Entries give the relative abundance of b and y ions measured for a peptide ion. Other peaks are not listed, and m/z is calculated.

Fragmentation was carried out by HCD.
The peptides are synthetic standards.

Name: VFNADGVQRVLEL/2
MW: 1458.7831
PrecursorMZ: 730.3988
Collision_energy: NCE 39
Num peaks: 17
132.102 16 y1
247.144 48 b2
261.145 5 y2
361.187 22 b3
374.229 3 y3
432.224 3 b4
494.254 3 b9++
629.398 14 y5
757.457 19 y6
856.525 7 y7
913.547 100 y8
987.501 10 b9
1028.573 50 y9
1086.569 4 b10
1099.611 27 y10
1213.654 41 y11
1360.722 7 y12

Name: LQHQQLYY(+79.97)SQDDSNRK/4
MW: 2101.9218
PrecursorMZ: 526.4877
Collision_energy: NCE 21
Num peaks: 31
147.113 1 y1
242.150 5 b2
252.648 8 y4++
310.162 12 y5++
318.167 18 b5++
367.675 2 y6++
374.709 18 b6++
379.209 6 b3
398.159 2 y9+++
452.514 23 y10+++
456.240 2 b7++
475.220 6 y8++
490.208 16 y11+++
504.289 2 y4
507.267 4 b4
532.895 2 y12+++
575.581 11 y13+++
577.755 2 b8++
596.735 44 y9++
619.316 2 y5
621.271 36 b9++
635.326 15 b5
652.946 4 b15+++
663.953 30 y15+++
678.267 100 y10++
734.343 2 y6
734.809 31 y11++
742.814 5 b11++
748.410 11 b6
798.838 1 y12++
800.327 2 b12++

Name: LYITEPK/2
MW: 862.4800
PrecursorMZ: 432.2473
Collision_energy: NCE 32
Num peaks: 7
147.113 6 y1
244.166 100 y2
277.155 20 b2
373.208 5 y3
474.256 24 y4
587.340 61 y5
750.403 29 y6